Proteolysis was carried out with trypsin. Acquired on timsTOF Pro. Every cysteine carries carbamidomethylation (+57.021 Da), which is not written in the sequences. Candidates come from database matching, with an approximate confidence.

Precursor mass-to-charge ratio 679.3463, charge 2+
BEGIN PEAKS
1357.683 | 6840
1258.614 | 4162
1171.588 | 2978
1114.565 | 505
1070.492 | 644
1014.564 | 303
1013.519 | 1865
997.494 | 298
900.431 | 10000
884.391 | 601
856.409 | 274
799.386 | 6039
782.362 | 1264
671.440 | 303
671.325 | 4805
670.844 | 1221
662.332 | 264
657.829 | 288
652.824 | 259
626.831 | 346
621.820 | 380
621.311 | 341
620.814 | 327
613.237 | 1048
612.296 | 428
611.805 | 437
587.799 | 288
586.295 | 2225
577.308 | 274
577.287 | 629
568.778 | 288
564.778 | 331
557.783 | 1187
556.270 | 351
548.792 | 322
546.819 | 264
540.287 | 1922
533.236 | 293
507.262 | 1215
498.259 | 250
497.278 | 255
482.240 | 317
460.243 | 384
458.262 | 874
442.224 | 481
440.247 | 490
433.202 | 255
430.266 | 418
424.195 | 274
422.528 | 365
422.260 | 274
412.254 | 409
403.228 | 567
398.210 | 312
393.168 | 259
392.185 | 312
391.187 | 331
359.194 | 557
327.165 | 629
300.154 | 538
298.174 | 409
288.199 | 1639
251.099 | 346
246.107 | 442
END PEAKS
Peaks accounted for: 288.199: y2; 403.228: y3; 540.287: y4; 671.325: y5; 799.386: y6; 900.431: y7; 1013.519: y8; 507.262: y8++; 1114.565: y9; 557.783: y9++; 1171.588: y10; 586.295: y10++; 1258.614: y11; 458.262: b5; 1070.492: b10; 782.362: y6-NH3; 391.187: y6-H2O++; 498.259: y8-H2O++; 577.287: y10-H2O++; 620.814: y11-H2O++; 327.165: b4-H2O; 440.247: b5-H2O; 430.266: a5; 1357.683: p; 246.107: internal SGT; 359.194: internal SGTL; 621.311: y11-H2O++ 13C
Leading candidate: VSGTLTQMHDLR
Confidence: very high
Error: -2.9 ppm
Cleavages seen: 10 of 11
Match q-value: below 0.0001
Neutral mass: 1356.678 Da
Order taken from the database: L11-R12